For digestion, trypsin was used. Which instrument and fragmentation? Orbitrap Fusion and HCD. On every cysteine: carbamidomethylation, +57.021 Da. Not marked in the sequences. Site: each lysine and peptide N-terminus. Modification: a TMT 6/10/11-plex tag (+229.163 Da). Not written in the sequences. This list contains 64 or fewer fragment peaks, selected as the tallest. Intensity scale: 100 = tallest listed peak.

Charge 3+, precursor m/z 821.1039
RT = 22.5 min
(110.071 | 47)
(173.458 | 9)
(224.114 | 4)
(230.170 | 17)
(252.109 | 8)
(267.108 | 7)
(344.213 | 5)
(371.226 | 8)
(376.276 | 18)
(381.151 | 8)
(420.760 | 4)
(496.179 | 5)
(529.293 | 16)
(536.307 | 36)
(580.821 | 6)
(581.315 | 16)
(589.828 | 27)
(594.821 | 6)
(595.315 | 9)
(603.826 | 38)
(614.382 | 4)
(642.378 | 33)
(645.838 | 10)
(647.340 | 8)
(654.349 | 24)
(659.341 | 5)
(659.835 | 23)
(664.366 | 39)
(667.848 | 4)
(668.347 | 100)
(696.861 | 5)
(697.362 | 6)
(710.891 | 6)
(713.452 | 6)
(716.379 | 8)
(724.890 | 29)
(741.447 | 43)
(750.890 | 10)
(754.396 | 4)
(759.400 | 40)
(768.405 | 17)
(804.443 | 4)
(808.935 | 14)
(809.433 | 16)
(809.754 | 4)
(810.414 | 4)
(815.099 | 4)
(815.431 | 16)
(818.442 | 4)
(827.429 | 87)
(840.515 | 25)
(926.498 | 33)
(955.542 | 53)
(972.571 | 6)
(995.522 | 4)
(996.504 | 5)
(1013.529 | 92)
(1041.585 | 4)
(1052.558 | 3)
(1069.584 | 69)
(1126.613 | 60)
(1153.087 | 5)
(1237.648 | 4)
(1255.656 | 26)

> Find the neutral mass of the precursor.
Subtract 1.00728 from the m/z and multiply the result by 3: 2460.290 Da.

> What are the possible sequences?
- NGQLVVDNHEISVYQCK | 0.99

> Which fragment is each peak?
b10 2+ 668.347
y6 1013.529
y4 827.429
b8 1069.584
y7 1126.613
b7 955.542
imm(H) 110.071
b5 741.447
b12-H2O 2+ 759.400
y3 664.366
b9 2+ 603.826
y2 536.307
y5 926.498
b4 642.378
b11 2+ 724.890
y8 1255.656
b6 840.515
b10-NH3 2+ 659.835
y1 376.276
b12 2+ 768.405
intact tag 230.170
prec-NH3 3+ 815.431
b3 529.293
b13-NH3 2+ 809.433
b13-H2O 2+ 808.935
b9-NH3 2+ 595.315
NHE internal 381.151
b11-NH3 2+ 716.379
y3-NH3 647.340
NH internal 252.109
HE internal 267.108
b9-H2O 2+ 594.821
a5 713.452
y9 2+ isotope 697.362
b1 344.213
y9 2+ 696.861
DNHE internal 496.179
b10-H2O 2+ 659.341
y6-NH3 996.504
y8-H2O 1237.648
a8 1041.585
NH-CO internal 224.114
prec-H2O 3+ 815.099
a4 614.382
y6-H2O 995.522
b8-NH3 1052.558

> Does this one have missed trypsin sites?
Zero missed sites.

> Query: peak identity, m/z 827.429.
mz=827.429; ion=y4; description=the last 4 residues (YQCK), charge 1+

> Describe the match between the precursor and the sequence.
Error +2.5 ppm vs. calculated m/z 821.1018.